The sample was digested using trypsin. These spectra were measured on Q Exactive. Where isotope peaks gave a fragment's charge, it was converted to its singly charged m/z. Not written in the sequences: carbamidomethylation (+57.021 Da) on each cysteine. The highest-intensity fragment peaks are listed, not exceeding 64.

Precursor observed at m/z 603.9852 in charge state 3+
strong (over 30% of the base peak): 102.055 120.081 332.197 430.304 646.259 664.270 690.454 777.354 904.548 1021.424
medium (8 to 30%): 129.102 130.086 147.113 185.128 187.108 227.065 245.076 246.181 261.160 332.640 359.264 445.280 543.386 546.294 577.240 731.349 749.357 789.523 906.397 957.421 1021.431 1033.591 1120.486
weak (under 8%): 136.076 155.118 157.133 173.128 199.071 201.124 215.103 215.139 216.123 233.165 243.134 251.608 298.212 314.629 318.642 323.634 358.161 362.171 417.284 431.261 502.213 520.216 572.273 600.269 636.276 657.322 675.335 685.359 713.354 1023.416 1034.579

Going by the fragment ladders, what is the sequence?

A neutral mass of 1808.934 Da follows from the precursor at m/z 603.9852 with charge 3+.

y ions: C-terminus first, starting mass water plus a proton (19.018):
y1 147.113: +128.095 = K
y2 246.181: +99.068 = V
y3 359.264: +113.083 = L/I
y4 430.304: +71.040 = A
y5 543.386: +113.082 = L/I
y6 690.454: +147.068 = F
y7 789.523: +99.069 = V
y8 904.548: +115.025 = D
y9 1033.591: +129.043 = E
Whole peptide (MH+) minus the last y ion: 776.35 = a stretch of undetermined residues

With a proton (1.007) as the starting point, the b ladder from the N-terminus reads:
b? 520.216: +519.209 = a stretch of undetermined residues
b? 577.240: +57.024 = G
b? 664.270: +87.030 = S
b? 777.354: +113.084 = L/I
b? 906.397: +129.043 = E
b? 1021.424: +115.027 = D
b? 1120.486: +99.062 = V

These steps get as far as (519.209 Da)GSLEDVFLALVK, leaving the gaps open. Read L as L or I.

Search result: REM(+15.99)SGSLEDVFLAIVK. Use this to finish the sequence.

REM(+15.99)S weighs 519.211, for the gap of 519.209.
Calculated mass 1808.934 Da; observed 1808.934 Da.

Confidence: 99%
Ion assignments:
immonium E 102.055
immonium F 120.081
y1-H2O 129.102
y1-NH3 130.086
y1 147.113
int LA-CO 157.133
int SL-CO 173.128
int LA 185.128
int DV-CO 187.108
int SL 201.124
int DV 215.103
int LE-CO 215.139
int ED-H2O 227.065
int FL-CO 233.165
int LE 243.134
int ED 245.076
y2 246.181
b4-H2O^2 251.608
int FL 261.160
int LAI 298.212
b6-H2O^2 323.634
int FLA 332.197
b6^2 332.640
int LED 358.161
y3 359.264
int DVF 362.171
y4 430.304
int FLAI 445.280
b4 520.216
y5 543.386
b5 577.240
b6-CH4SO 600.269
a6 636.276
b6-H2O 646.259
b6 664.270
y6 690.454
b7-CH4SO 713.354
a7 749.357
b7 777.354
y7 789.523
y8 904.548
b8 906.397
b9-CH4SO 957.421
b9 1021.424
y9 1033.591
b10 1120.486